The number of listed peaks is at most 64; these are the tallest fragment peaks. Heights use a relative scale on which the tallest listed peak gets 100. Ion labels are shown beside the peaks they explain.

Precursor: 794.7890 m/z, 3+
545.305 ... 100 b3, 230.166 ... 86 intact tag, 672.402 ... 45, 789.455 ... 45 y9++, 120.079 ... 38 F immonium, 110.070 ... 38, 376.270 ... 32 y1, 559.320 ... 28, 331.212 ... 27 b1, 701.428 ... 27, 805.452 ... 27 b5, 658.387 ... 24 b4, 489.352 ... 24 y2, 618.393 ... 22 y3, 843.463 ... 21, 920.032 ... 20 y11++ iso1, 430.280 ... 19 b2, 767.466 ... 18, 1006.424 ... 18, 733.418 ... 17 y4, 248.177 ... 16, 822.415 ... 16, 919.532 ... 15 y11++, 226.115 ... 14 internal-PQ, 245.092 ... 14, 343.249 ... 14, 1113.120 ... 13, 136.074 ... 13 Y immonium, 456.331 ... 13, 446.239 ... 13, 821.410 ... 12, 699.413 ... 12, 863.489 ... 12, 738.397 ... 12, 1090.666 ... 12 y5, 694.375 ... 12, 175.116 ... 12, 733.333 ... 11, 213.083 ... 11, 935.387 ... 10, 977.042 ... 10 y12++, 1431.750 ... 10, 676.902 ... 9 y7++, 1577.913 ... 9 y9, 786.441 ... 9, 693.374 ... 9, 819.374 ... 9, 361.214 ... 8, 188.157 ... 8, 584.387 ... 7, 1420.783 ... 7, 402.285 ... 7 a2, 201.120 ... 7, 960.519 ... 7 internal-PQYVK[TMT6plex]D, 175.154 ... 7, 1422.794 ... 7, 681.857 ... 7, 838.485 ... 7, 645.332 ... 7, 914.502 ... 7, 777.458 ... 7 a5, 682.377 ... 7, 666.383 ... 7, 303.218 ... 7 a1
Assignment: [TMT6plex]-TVN[Deamidated]LFPQYVK[TMT6plex]DEIK[TMT6plex]
Confidence: secure, 99%
Intensity explained: 53%
Bonds covered: 11 of 13
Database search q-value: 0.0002
Protein: Secernin-3 (Scrn3, Q3TMH2)
Position in protein: 397-410
Organism: Mus musculus
Observed mass: 2381.345 Da

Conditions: The material is from Mus musculus. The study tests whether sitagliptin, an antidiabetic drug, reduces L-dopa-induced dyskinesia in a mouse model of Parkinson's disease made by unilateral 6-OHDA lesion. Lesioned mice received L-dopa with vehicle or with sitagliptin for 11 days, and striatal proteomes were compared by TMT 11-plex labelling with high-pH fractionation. The enzyme used for digestion was trypsin. Instrument and fragmentation method: Orbitrap Exploris 240, HCD.